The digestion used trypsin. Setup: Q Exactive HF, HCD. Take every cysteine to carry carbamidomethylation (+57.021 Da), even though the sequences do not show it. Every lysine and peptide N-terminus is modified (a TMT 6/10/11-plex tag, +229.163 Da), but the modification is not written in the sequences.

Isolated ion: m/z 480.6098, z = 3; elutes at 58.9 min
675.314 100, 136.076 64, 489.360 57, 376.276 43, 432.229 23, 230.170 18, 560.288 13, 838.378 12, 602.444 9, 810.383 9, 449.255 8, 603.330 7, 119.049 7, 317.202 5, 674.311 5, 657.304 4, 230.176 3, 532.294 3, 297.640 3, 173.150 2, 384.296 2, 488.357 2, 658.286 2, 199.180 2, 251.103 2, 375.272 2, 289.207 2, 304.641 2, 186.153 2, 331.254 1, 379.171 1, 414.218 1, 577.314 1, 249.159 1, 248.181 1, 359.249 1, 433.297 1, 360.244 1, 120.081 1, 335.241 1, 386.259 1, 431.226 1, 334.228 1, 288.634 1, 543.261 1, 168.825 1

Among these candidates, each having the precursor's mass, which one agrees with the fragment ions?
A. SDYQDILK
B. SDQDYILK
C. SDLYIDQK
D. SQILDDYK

SDQDYILK, option B. Number of matched b and y ions: 6 for A, 8 for B, 3 for C and 2 for D.

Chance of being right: 0.99
Explained peaks:
136.076	Y immonium
230.170	intact tag
289.207	a1
317.202	b1
359.249	y1-NH3
376.276	y1
414.218	b2-H2O
432.229	b2
489.360	y2
532.294	a3
543.261	b3-NH3
560.288	b3
602.444	y3
657.304	b4-H2O
658.286	b4-NH3
675.314	b4
810.383	a5
838.378	b5